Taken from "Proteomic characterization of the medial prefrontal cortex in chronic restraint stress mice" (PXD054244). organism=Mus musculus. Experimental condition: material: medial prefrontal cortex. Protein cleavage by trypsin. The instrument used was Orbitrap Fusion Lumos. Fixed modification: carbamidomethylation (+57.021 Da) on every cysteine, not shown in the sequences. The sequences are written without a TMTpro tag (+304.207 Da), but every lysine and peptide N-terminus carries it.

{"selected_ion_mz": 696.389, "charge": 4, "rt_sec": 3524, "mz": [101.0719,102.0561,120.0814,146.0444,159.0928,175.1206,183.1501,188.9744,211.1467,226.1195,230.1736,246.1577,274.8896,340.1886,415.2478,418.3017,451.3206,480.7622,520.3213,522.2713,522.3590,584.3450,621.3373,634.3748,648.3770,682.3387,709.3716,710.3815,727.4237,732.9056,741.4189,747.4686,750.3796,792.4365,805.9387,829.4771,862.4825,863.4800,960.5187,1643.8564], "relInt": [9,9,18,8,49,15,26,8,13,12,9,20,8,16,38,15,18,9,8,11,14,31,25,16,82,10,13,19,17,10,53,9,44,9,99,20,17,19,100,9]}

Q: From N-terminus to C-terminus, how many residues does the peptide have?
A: 21 residues long.

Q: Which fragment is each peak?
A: 960.5187 (y8+), 805.9387 (b11++), 648.3770 (b9++), 741.4189 (b10++), 159.0928 (immonium W), 750.3796 (y6+), 415.2478 (b5++), 584.3450 (b8++), 183.1501 (internal-PL-CO), 621.3373 (y5+), 829.4771 (b5+), 246.1577 (y2+), 863.4800 (y7+), 120.0814 (immonium F), 862.4825 (b12++), 340.1886 (internal-PIE), 175.1206 (y1+), 211.1467 (internal-PL), 522.2713 (y4+), 732.9056 (b10-NH3++), 102.0561 (immonium E), 101.0719 (immonium Q), 480.7622 (y8++), 520.3213 (b7++)

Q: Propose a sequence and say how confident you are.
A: {"GVRPDPLQQWELVPIEVFEAR": 0.99}

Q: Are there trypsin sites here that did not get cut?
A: None were missed.

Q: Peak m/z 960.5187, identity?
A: Ion y8+ is the peak at m/z 960.5187: the last 8 residues (PIEVFEAR), charge 1+.

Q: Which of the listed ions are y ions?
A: y1, y2, y4, y5, y6, y7 and y8.

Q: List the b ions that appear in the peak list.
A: b5, b7, b8, b9, b10, b11 and b12.